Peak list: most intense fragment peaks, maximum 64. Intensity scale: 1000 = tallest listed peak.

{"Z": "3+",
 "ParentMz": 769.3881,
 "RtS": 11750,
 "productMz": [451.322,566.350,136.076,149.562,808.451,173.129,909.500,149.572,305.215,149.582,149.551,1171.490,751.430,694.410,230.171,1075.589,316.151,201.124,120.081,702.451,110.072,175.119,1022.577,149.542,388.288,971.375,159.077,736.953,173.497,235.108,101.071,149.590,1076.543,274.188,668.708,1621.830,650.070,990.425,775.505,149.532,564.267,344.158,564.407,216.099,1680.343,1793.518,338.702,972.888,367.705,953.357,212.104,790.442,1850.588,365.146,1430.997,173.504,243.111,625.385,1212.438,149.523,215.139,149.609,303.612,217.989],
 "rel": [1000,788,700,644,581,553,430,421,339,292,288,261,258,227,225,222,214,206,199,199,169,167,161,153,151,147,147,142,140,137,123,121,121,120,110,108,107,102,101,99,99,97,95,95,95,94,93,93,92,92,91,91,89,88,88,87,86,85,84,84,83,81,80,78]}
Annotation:
451.322 → y1
566.350 → y2
694.410 → y3
751.430 → y4
808.451 → y5
909.500 → y6
1022.577 → y7
201.124 → b2
316.151 → b3
564.267 → b5
1171.490 → b10
338.702 → y3-H2O^2+
367.705 → y4-NH3^2+
790.442 → y5-H2O
990.425 → b9-H2O
173.129 → a2
159.077 → internal TG
215.139 → internal LT
216.099 → internal TGG
243.111 → internal GGQ
344.158 → internal TGGQ
365.146 → internal SNY
101.071 → immonium Q
120.081 → immonium F
136.076 → immonium Y
305.215 → tag ion
Putative peptide: TVDFTQDSNYLLTGGQDK(tmtpro), probability 0.99
PTMs: a TMTpro tag on K18 | Molecular formula: C94[13C]7H157N23[15N]2O36 | Precursor error: +1.1 ppm | From protein: Serine-threonine kinase receptor-associated protein (Strap, Q9Z1Z2) | Protein's organism: Mus musculus | Measured neutral mass: 2305.142 Da | Order not shown by the fragments: T1-V2, F4-T5, Q6-Y10

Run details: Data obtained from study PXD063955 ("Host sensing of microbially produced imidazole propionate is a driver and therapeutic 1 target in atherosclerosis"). Species sampled: Mus musculus. Enzyme: trypsin. MS/MS on Orbitrap Fusion, fragmentation by HCD.